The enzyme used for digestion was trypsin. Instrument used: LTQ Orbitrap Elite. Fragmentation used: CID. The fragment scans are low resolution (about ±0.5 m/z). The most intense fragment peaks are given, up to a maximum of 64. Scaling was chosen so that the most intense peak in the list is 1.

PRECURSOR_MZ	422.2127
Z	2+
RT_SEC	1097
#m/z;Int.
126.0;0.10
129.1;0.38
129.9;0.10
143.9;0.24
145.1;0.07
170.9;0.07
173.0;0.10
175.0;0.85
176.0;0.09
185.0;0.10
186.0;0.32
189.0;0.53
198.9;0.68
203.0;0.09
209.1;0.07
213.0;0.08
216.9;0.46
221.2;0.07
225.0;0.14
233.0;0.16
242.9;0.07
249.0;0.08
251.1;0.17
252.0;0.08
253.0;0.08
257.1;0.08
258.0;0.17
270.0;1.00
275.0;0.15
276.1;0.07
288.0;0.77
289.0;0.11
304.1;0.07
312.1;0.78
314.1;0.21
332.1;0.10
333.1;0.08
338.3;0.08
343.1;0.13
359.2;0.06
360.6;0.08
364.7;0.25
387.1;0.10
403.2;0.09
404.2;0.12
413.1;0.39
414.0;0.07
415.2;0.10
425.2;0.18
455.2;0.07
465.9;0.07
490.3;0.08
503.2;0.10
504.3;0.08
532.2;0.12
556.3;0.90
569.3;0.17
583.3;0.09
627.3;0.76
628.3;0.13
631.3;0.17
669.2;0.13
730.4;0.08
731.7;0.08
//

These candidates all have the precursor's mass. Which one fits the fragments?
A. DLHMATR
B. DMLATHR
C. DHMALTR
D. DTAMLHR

The answer is DTAMLHR, option D.

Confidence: 0.99
Assigned peaks:
ion	m/z
y1	175.0
y2	312.1
y3	425.2
y4	556.3
y5	627.3
y5(2+)	314.1
y6(2+)	364.7
b2	216.9
b3	288.0
b5	532.2
b6	669.2
b2-H2O	198.9
b3-H2O	270.0
a2	189.0
precursor-H2O(2+)	413.1
y5+i	628.3